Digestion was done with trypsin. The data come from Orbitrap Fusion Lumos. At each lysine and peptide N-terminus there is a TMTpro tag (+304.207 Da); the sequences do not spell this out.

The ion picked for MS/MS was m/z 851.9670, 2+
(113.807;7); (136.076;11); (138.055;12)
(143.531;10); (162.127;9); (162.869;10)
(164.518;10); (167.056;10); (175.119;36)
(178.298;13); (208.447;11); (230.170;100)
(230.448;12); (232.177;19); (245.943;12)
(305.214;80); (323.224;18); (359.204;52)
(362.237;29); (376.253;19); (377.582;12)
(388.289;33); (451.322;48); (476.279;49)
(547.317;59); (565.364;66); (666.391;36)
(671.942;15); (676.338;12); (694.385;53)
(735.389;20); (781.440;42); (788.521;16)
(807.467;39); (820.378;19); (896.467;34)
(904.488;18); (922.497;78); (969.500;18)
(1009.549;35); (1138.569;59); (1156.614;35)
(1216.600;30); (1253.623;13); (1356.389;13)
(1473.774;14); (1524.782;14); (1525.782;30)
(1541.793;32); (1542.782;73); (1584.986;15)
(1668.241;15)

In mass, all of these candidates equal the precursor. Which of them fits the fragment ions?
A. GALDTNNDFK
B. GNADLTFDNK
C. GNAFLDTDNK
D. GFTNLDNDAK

Answer: C (GNAFLDTDNK). How many b and y ions match? 2 for A, 7 for B, 13 for C and 2 for D.

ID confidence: 99%
Matched peaks: 305.214 (intact tag) | 362.237 (b1) | 451.322 (y1) | 476.279 (b2) | 547.317 (b3) | 565.364 (y2) | 666.391 (a4) | 694.385 (b4) | 781.440 (y4) | 807.467 (b5) | 896.467 (y5) | 904.488 (b6-H2O) | 922.497 (b6) | 1009.549 (y6) | 1138.569 (b8) | 1156.614 (y7)